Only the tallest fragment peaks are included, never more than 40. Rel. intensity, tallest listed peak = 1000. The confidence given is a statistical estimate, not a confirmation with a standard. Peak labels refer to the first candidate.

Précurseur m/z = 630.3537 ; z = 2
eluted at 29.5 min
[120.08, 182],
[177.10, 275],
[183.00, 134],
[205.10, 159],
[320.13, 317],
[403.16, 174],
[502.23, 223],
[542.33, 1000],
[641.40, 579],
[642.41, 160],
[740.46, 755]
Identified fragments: y6 542.33, y7 +V 641.40, y8 +V 740.46, b2 +GF 205.10, b3 +D 320.13, b4-H2O 403.16, b5-H2O 502.23, a2 177.10, imm F 120.08
Putative IDs:
1) GFDTVVVPALGGK (confidence 90%)
Formula: C58H94N14O17
Precursor mass error: +0.6 ppm
Cleavages seen: 5 of 12
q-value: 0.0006
Protein match: 4Fe-4S dicluster domain-containing protein (CPZ25_006590, A0A4P9C6H4)
Species: Eubacterium maltosivorans
Stretches of unproven order: G1-F2, T4-V5, P8-K13

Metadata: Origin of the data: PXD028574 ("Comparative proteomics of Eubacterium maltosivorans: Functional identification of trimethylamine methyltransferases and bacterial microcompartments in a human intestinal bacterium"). Organism: Eubacterium maltosivorans. Sample conditions: material: cells; medium: basal medium with 2.5 g/L peptone and 2.5 g/L yeast extract; treatment: carnitine; dose: 20 mM; time: late exponential phase. Enzyme: trypsin. The spectra come from Orbitrap Exploris 480, and fragmentation was by HCD.